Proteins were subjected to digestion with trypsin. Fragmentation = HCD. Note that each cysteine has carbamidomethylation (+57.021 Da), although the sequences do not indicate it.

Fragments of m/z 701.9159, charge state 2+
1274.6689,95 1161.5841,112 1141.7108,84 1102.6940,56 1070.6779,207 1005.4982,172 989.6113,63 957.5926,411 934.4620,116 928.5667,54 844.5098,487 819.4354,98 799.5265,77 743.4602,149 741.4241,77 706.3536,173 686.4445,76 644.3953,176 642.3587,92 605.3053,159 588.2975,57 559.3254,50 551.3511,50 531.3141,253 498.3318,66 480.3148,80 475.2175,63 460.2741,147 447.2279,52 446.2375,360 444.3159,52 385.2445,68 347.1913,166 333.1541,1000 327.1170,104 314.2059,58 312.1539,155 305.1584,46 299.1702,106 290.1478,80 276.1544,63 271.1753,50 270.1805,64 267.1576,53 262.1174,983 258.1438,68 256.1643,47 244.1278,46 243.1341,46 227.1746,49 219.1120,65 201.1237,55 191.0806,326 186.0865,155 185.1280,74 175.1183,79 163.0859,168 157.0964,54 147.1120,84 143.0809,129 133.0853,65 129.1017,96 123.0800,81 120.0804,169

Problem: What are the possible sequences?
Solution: {"[Carbamyl]-FAALITVLALAEK": "confident, 99%"}

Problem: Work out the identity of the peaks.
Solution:
- Imm-F, 120.0804
- y1-H2O, 129.1017
- int. AA, 143.0809
- y1, 147.1120
- a1, 163.0859
- int. AL, 185.1280
- b1, 191.0806
- int. TV, 201.1237
- int. LI, 227.1746
- int. AAL, 256.1643
- y2-H2O, 258.1438
- b2, 262.1174
- y2, 276.1544
- a3, 305.1584
- int. ITV, 314.2059
- b3, 333.1541
- y3, 347.1913
- int. TVLA, 385.2445
- b4, 446.2375
- y4, 460.2741
- y5, 531.3141
- b5, 559.3254
- b6-H2O, 642.3587
- y6, 644.3953
- b7-H2O, 741.4241
- y7, 743.4602
- y8, 844.5098
- y9, 957.5926
- y10, 1070.6779
- y11, 1141.7108

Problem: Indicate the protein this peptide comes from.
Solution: HEAT repeat-containing protein 1 (HEATR1, Q9H583), residues 2082 to 2094.